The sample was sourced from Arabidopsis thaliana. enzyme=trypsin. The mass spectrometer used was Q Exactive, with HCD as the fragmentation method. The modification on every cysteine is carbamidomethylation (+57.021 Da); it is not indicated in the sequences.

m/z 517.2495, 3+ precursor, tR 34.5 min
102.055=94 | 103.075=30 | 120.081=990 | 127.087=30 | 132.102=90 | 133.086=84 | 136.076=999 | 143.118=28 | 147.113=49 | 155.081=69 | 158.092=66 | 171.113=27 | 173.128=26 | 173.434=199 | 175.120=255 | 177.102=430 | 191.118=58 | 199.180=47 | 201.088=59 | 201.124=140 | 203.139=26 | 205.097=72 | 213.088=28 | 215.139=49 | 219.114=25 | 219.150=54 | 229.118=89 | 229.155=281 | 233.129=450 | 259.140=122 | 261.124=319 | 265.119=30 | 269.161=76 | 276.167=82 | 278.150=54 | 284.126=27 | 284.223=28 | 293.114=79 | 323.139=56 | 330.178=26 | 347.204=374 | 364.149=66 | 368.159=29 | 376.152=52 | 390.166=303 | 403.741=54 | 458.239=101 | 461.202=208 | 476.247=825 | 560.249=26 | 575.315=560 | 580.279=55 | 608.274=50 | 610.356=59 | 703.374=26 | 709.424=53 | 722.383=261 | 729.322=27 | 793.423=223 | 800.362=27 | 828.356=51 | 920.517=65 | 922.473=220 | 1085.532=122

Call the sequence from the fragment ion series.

A neutral mass of 1548.727 Da follows from the precursor at m/z 517.2495 with charge 3+.

y fragments, read from the C-terminus, starting with one water and one proton (19.018):
y1 175.120: +156.102 = R
y2 276.167: +101.047 = T
y3 347.204: +71.037 = A
y4 476.247: +129.043 = E
y5 575.315: +99.068 = V
y6 722.383: +147.068 = F
y7 793.423: +71.040 = A
y8 922.473: +129.050 = E
y9 1085.532: +163.059 = Y
Remainder from the last y ion to MH+: 464.20 = a stretch that the mass alone does not identify

b series read N-terminus first; origin at a proton (1.007):
b2 205.097: +204.090 = maybe F + G; order not shown
b3 368.159: +163.062 = Y
b? 828.356: +460.197 = a stretch that the mass alone does not identify

Joining the ladders at b 368.159 and y 1085.532: 97.05 = P

Putting the steps together: <204.090>YPYEAFVEATR. This is not a full sequence.

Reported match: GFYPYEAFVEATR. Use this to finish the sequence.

204.090 = GF (calculated 204.090)
Its calculated mass is 1548.725 Da, and the precursor gives 1548.727.

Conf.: 99%
Peak identities:
102.055  immonium E
120.081  immonium F
136.076  immonium Y
158.092  y1-NH3
175.120  y1
177.102  a2
191.118  AF-CO internal
201.088  EA internal
201.124  VE-CO internal
205.097  b2
219.114  AF internal
229.118  VE internal
233.129  YP-CO internal
259.140  y2-NH3
261.124  YP internal
265.119  YE-CO internal
276.167  y2
293.114  YE internal
330.178  y3-NH3
347.204  y3
364.149  YEA internal
368.159  b3
390.166  PYE internal
458.239  y4-H2O
461.202  PYEA internal
476.247  y4
575.315  y5
608.274  PYEAF internal
722.383  y6
793.423  y7
800.362  a7
828.356  b7
922.473  y8
1085.532  y9